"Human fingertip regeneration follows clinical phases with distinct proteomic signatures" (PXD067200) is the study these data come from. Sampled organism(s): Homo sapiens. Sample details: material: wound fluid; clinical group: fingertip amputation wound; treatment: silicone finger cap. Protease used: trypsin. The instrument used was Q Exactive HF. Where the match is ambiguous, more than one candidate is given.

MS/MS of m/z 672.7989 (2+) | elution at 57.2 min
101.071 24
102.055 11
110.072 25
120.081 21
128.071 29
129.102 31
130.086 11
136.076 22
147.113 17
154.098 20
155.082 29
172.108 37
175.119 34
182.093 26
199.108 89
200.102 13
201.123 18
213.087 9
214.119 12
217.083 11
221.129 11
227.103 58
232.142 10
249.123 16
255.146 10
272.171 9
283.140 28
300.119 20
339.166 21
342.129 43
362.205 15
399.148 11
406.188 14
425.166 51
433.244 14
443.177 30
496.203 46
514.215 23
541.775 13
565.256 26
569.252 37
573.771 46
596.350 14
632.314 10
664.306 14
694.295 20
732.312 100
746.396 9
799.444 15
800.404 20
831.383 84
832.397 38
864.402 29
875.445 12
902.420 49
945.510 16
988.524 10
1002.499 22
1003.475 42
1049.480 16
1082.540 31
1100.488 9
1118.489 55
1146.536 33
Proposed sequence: PEDTAVYYC(+57.02)AR
Chance of being right: 0.85
Competing matches: -
Calculated monoisotopic mass: 1343.5816 Da
Assigned peaks: 102.055 is imm E, 136.076 is imm Y, 175.119 is y1, 199.108 is a2, 217.083 is int. DT, 227.103 is b2, 342.129 is b3, 406.188 is y3, 425.166 is b4-18, 443.177 is b4, 496.203 is b5-18, 514.215 is b5, 569.252 is y4, 732.312 is y5, 831.383 is y6, 902.420 is y7, 1003.475 is y8, 1100.488 is y9-18, 1118.489 is y9